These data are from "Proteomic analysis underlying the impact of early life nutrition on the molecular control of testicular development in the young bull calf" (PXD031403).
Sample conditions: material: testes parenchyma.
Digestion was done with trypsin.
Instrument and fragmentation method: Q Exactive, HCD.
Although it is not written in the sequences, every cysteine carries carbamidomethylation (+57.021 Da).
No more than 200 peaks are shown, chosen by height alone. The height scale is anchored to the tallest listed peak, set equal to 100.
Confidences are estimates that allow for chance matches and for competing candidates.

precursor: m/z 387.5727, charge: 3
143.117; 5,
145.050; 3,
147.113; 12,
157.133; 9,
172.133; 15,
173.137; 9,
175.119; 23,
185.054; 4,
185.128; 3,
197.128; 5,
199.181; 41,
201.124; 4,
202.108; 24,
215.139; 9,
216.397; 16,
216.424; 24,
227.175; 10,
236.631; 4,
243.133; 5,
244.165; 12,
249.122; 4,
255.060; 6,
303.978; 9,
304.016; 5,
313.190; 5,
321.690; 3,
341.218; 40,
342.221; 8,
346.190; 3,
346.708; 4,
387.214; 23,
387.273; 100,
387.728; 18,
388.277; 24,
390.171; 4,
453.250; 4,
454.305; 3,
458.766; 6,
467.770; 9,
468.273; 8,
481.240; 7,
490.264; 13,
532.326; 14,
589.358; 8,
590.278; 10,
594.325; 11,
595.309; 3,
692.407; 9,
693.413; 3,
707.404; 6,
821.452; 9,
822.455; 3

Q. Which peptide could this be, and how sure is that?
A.
1. LLLETHLPPK (99%)

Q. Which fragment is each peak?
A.
m/z 199.181: a2
m/z 341.218: y3
m/z 147.113: y1
m/z 244.165: y2
m/z 227.175: b2
m/z 821.452: y7
m/z 692.407: y6
m/z 467.770: y8^2
m/z 342.221: y3 13C
m/z 468.273: y8^2 13C
m/z 481.240: int. LETH
m/z 707.404: b6
m/z 458.766: y8-H2O^2
m/z 346.708: y6^2
m/z 693.413: y6 13C
m/z 454.305: y4
m/z 822.455: y7 13C

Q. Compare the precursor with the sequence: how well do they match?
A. The m/z should be 387.5728 in theory, so the error is -0.2 ppm.

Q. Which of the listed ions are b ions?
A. b2 and b6.

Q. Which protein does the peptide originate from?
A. Nucleolar protein 56 (NOP56, Q3SZ63), residues 78 to 87.

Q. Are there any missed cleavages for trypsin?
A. No site was missed.